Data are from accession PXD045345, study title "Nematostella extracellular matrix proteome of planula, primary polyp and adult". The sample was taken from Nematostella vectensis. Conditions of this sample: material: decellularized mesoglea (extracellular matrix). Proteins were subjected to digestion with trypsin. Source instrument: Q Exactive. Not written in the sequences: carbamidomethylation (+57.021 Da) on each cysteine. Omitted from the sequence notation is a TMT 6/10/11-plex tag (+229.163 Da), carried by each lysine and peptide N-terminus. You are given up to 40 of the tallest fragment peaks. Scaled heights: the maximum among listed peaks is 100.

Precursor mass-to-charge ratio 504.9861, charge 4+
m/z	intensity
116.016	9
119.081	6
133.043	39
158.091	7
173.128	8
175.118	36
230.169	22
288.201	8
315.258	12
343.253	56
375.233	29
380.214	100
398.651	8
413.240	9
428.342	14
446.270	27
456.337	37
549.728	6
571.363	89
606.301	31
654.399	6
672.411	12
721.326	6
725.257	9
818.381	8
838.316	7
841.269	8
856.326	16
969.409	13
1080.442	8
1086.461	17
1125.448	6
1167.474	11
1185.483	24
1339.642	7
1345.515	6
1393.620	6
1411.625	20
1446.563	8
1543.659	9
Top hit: LIDTCSEIPDCASIR and a calcium ion in place of two protons (+37.947 Da), position not fixed by the fragments
Match confidence: fairly high
Alternative assignments: nothing close
Protein: EGF-like domain-containing protein (NEMVEDRAFT_v1g182469, A7RVN4) | Position in protein: 446-460 | Neutral mass: 2015.915 Da
Annotation: {"immonium C(cam)": 133.04, "y1-17": 158.09, "y1": 175.12, "intact tag": 230.17, "y2": 288.20, "a1": 315.26, "b1": 343.25, "y3": 375.23, "a2": 428.34, "y4": 446.27, "b2": 456.34, "y9(2+)": 549.73, "b3": 571.36, "y5": 606.30, "b4-18": 654.40, "b4": 672.41, "y6": 721.33, "y7": 818.38, "y9-18": 1080.44, "b7": 1086.46, "y10-18": 1167.47, "y10": 1185.48, "y11": 1345.52, "b10-18": 1393.62, "b10": 1411.63, "y12": 1446.56}